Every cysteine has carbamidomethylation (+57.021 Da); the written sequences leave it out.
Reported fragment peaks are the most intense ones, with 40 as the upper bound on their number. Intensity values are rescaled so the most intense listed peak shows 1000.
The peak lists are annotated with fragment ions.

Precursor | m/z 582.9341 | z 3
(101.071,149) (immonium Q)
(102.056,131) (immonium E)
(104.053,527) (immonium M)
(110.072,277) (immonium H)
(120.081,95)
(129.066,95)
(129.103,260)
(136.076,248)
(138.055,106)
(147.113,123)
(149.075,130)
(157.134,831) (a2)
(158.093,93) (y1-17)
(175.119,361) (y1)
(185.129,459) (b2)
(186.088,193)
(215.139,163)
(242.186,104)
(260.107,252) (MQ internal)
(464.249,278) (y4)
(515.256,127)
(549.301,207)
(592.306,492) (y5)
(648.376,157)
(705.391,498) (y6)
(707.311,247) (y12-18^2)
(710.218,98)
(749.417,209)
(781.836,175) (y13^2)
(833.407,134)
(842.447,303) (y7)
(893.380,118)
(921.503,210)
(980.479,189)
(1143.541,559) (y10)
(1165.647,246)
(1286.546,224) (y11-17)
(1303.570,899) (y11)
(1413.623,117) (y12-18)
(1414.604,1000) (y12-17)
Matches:
1. ALMQCGDEHLQSTTR: 99%
Modifications: only the fixed ones; Formula: C69H115N23O26S2; Calculated monoisotopic mass: 1745.7825 Da; Mass error: -1.2 ppm; Explained intensity: 71%; Cleavages seen: 8 of 14; Protein match: Acetyl-coenzyme A synthetase (Tb08.26A17.430, Q57XD7); Organism: Trypanosoma brucei; Neutral mass: 1745.780 Da

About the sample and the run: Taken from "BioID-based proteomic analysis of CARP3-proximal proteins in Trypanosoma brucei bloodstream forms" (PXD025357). Sample: Trypanosoma brucei. The sample: material: cells; time: bloodstream form. The sample was digested using trypsin. The measurements were made on Q Exactive. Fragment m/z values are singly charged equivalents where a charge could be assigned, and as recorded otherwise.